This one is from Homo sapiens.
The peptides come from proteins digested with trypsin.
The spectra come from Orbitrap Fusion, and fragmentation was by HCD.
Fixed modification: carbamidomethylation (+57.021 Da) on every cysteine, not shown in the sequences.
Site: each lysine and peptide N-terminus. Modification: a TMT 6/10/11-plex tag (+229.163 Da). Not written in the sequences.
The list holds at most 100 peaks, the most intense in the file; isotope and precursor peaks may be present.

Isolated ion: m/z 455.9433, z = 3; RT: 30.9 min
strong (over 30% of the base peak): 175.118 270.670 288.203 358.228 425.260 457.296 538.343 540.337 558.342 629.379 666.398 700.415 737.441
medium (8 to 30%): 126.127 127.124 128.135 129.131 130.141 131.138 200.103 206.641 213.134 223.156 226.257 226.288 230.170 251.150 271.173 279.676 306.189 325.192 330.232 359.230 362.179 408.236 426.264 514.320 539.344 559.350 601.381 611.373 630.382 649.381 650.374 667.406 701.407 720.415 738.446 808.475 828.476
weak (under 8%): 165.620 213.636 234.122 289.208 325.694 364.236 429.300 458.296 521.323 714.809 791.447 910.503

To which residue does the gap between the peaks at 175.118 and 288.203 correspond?
It works out to 113.085, which fits leucine or isoleucine (L/I) (residue mass 113.084).

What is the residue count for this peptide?
Peptide length = 10 residues.

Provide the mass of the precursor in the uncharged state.
1364.808 Da, which is the difference m/z − 1.00728 multiplied by 3.

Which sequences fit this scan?
QVTAAQLHLR
Confidence in the match: confident, 99%
Also possible: none found

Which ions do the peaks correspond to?
175.118 -> y1, 288.203 -> y2, 425.260 -> y3, 213.134 -> y3^2+, 538.343 -> y4, 666.398 -> y5, 737.441 -> y6, 808.475 -> y7, 358.228 -> b1, 558.342 -> b3, 629.379 -> b4, 700.415 -> b5, 828.476 -> b6, 408.236 -> y3-17, 521.323 -> y4-17, 649.381 -> y5-17, 325.192 -> y5-17^2+, 720.415 -> y6-17, 791.447 -> y7-17, 540.337 -> b3-18, 611.373 -> b4-18, 330.232 -> a1, 429.300 -> a2, 601.381 -> a4, 200.103 -> internal AQ, 223.156 -> internal LH-28, 251.150 -> internal LH, 230.170 -> whole tag, 126.127 -> reporter, 127.124 -> reporter, 128.135 -> reporter, 129.131 -> reporter, 130.141 -> reporter, 131.138 -> reporter, 213.636 -> y3^2+ M+1, 289.208 -> y2 M+1, 325.694 -> y5-17^2+ M+1, 359.230 -> b1 M+1, 426.264 -> y3 M+1, 539.344 -> y4 M+1, 559.350 -> b3 M+1, 630.382 -> b4 M+1, 667.406 -> y5 M+1, 738.446 -> y6 M+1

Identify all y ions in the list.
y1, y2, y3, y4, y5, y6 and y7.

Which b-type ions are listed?
b1, b3, b4, b5 and b6.